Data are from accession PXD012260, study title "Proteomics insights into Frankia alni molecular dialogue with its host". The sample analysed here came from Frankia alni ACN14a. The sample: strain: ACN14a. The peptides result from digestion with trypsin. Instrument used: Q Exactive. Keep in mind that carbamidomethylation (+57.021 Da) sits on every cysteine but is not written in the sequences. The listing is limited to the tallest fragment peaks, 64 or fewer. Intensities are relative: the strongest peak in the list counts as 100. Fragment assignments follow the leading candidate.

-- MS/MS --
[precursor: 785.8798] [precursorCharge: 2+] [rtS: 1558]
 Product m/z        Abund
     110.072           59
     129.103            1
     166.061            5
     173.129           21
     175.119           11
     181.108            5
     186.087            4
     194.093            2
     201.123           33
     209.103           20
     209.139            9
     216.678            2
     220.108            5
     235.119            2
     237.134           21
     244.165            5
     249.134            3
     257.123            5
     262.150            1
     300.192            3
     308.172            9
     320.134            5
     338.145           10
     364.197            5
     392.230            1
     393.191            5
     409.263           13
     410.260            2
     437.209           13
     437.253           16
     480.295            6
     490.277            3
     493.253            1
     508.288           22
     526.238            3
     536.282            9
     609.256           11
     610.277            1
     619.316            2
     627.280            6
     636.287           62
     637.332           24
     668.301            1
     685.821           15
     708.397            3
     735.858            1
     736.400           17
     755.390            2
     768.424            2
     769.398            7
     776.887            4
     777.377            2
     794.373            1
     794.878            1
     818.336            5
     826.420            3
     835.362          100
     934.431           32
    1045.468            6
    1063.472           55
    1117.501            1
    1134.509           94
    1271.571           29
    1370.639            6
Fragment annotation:
110.072  imm. H
173.129  a2
175.119  y1
181.108  int HA-CO
201.123  b2
209.103  int HA
209.139  int VH-CO
237.134  int VH
262.150  y2
300.192  b3
308.172  int VHA
320.134  int HAE-H2O
338.145  int HAE
393.191  y3
437.253  b4
480.295  a5
490.277  b5-H2O
508.288  b5
619.316  b6-H2O
627.280  y11-H2O²⁺
636.287  y11²⁺
637.332  b6
685.821  y12²⁺
736.400  b7
818.336  y7-NH3
835.362  y7
934.431  y8
1045.468  y9-H2O
1063.472  y9
1134.509  y10
1271.571  y11
1370.639  y12
First choice: TVVHAEVPESEMSR [confident, 99%]
PTMs: none
Elemental formula: C65H107N19O24S
Explained intensity: 85%
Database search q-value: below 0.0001
Taxon: Frankia alni
Order not fixed by the main ion series: T1-V2, P8-E11